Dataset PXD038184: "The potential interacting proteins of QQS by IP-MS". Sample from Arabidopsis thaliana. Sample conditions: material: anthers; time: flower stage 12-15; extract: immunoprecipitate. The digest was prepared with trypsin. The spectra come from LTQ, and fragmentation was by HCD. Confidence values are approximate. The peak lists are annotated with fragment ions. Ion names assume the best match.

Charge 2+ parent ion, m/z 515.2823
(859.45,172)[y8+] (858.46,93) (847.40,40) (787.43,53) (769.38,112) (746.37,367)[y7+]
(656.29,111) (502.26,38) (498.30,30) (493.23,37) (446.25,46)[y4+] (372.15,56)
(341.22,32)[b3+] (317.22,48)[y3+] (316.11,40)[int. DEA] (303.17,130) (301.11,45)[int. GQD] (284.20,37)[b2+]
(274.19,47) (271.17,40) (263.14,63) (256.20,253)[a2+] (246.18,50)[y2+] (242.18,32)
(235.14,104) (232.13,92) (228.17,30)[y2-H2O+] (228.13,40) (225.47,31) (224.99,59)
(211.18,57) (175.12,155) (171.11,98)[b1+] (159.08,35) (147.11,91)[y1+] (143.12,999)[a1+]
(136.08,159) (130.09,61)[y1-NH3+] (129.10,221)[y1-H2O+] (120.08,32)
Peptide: [+57.0215]-IIGQDEAVK
Chance of being right: 90%
Chemical formula: C44H76N12O16
Theoretical neutral mass: 1028.5502 Da
Share of listed intensity explained: 61%
Backbone bonds with an ion: 7 of 8
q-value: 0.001
From protein: Chaperone protein ClpC1, chloroplastic (CLPC1, Q9FI56)
Protein's organism: Arabidopsis thaliana
Precursor neutral mass: 1028.550 Da